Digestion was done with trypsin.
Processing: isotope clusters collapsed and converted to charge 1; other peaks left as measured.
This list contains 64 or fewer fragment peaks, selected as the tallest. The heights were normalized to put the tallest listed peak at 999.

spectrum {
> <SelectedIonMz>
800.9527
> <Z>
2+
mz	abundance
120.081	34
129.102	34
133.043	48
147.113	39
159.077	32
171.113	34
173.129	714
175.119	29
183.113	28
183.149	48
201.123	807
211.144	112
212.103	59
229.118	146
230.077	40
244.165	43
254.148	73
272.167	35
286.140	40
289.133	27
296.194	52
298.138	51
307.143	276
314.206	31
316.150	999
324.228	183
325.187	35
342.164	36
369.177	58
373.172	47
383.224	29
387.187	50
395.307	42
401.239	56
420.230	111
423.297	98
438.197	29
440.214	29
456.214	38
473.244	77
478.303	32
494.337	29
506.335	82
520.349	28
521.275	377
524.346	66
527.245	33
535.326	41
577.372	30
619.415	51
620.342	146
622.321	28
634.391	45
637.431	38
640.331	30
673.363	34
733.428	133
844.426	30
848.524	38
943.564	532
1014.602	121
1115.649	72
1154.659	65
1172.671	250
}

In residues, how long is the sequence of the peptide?
It contains 15 residues.

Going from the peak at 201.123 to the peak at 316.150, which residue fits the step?
The gap comes to 115.027. The residue that fits is aspartate (D), residue mass 115.027.

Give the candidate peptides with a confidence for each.
SLDIGTAPLLVTLC(cam)K (confidence 0.99)

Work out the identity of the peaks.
{"129.102": "y1-H2O", "133.043": "immonium C(cam)", "147.113": "y1", "159.077": "internal GT", "171.113": "internal IG", "173.129": "a2", "183.113": "b2-H2O", "183.149": "internal PL-CO", "201.123": "b2", "211.144": "internal PL", "229.118": "internal LD", "286.140": "internal DIG", "289.133": "y2-H2O", "298.138": "b3-H2O", "307.143": "y2", "314.206": "internal LVT", "316.150": "b3", "324.228": "internal PLL", "387.187": "internal DIGT", "420.230": "y3", "423.297": "internal PLLV", "521.275": "y4", "524.346": "internal PLLVT", "620.342": "y5", "637.431": "internal PLLVTL", "640.331": "b7-H2O", "733.428": "y6", "943.564": "y8", "1014.602": "y9", "1115.649": "y10", "1154.659": "y11-H2O", "1172.671": "y11"}

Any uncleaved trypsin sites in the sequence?
None were missed.

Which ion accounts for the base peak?
The m/z 316.150 peak is b3, meaning the first 3 residues (SLD), charge 1+.

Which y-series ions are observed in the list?
y1, y2, y3, y4, y5, y6, y8, y9, y10 and y11.

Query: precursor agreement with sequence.
Calculated m/z: 800.9526; error: +0.2 ppm.